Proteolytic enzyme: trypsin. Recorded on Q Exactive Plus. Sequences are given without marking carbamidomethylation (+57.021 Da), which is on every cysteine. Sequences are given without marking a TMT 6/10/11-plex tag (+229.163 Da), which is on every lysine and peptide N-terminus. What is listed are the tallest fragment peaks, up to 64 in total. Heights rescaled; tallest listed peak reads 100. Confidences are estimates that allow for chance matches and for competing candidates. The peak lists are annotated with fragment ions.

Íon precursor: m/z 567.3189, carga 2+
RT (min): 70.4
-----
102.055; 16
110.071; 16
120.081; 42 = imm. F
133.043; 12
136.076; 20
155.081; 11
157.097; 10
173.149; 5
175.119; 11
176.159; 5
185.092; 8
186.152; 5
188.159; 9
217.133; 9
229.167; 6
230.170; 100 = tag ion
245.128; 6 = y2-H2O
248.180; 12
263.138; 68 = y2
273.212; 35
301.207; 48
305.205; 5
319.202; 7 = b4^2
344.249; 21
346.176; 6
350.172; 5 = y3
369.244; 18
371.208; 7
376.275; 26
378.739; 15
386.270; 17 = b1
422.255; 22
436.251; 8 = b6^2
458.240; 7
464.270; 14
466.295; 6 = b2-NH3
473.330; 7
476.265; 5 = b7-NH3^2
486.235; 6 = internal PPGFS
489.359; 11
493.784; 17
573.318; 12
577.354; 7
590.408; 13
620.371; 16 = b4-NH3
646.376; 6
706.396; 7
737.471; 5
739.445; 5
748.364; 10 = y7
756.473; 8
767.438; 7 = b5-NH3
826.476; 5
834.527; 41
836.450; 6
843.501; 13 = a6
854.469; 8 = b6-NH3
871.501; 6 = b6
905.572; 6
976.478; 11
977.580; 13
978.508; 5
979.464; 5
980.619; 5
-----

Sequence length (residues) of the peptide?
A total of 8 residues.

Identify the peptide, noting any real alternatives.
RPPGFSPF
Match confidence: good